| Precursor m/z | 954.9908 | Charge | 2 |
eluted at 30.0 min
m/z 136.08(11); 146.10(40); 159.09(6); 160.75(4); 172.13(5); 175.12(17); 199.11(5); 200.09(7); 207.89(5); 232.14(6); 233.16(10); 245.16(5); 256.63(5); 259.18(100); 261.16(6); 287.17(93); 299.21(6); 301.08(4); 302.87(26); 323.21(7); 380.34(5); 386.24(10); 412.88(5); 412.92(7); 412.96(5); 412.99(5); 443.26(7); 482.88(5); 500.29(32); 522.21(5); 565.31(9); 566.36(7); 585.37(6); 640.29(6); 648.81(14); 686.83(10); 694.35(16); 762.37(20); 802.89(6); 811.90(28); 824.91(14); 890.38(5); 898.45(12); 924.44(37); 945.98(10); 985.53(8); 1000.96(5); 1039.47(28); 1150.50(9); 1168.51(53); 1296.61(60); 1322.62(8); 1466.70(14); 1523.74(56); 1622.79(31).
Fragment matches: Y immonium at 136.08, y1 at 175.12, a2 at 259.18, b2 at 287.17, internal GIK at 299.21, b3 at 386.24, b4 at 443.26, b5 at 500.29, y4 at 565.31, y10-NH3^2 at 640.29, y10^2 at 648.81, y5 at 694.35, y13^2 at 762.37, y14^2 at 811.90, y7 at 924.44, p-H2O^2 at 945.98, b9 at 985.53, y8 at 1039.47, y9-H2O at 1150.50, y9 at 1168.51, y10 at 1296.61, y12 at 1466.70, y13 at 1523.74, y14 at 1622.79
Putative IDs:
  [+26.0157]-IFVGGIKEDTEEYNLR (prob. 50%)
  none of these (prob. 50%)

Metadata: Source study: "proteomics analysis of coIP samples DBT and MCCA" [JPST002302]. The sample derives from Mus musculus. Co-immunoprecipitation proteomics from mouse hearts to examine interaction partners of BCKDH complex component DBT and of MCCA in wild type versus mitolnc-deficient mice. Specific antibody pull-downs are compared with IgG control pull-downs, with three biological replicates per group, each analysed as several runs. Experimental condition: treatment: anti-MCCA antibody pull-down. Protein digestion was performed with trypsin. Spectra from Q Exactive, fragmentation method HCD.